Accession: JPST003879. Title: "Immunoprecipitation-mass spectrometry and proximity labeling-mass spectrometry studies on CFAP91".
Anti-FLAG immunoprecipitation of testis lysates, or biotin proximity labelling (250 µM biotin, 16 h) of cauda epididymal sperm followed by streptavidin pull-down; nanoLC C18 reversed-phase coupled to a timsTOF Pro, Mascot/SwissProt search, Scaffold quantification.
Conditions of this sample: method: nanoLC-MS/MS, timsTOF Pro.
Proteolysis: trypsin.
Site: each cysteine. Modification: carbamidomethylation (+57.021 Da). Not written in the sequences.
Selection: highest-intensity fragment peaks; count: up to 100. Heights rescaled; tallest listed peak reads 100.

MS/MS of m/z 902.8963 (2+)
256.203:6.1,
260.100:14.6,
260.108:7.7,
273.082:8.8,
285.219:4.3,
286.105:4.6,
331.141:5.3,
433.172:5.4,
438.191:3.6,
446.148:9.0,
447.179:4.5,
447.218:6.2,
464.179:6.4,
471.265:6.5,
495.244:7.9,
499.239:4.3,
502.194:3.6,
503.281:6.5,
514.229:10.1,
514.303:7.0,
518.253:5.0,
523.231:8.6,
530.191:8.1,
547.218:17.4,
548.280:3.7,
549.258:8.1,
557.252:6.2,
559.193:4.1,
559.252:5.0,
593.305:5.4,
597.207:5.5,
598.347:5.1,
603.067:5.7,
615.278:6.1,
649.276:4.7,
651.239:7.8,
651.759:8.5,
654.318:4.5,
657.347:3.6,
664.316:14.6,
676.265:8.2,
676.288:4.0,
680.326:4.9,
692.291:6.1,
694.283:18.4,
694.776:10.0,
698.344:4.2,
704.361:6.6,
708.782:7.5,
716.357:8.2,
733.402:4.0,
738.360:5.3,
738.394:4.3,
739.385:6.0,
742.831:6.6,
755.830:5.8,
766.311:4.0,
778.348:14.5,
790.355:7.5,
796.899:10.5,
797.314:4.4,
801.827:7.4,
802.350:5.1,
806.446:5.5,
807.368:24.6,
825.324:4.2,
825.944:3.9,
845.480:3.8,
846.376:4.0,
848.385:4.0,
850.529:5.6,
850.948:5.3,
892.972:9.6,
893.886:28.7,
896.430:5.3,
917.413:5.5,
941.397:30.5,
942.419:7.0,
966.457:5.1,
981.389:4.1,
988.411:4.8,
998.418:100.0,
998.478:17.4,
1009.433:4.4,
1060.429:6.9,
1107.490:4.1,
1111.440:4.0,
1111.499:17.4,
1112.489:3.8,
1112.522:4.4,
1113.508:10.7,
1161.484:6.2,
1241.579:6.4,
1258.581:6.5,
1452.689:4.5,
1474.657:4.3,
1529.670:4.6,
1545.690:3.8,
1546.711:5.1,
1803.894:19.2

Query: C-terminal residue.
K, that is, lysine.

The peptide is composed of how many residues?
A total of 15 residues.

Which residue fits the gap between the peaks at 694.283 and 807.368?
Observed difference: 113.085. Matching residue: leucine or isoleucine (L/I). Residue mass: 113.084.

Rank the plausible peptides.
CVADTFLGYDCNLEK
Conf.: confident

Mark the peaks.
998.42 (y8) | 941.40 (y7) | 893.89 (precursor-H2O²⁺) | 807.37 (b7) | 694.28 (b6) | 547.22 (b5) | 1111.50 (y9) | 778.35 (y6) | 676.27 (b6-H2O) | 260.11 (b2) | 1258.58 (y10) | 503.28 (y4) | 331.14 (b3) | 680.33 (y11²⁺) | 1529.67 (b13) | 1009.43 (b9-H2O) | 1474.66 (y12) | 981.39 (y8-NH3) | 846.38 (b8-H2O) | 1545.69 (y13)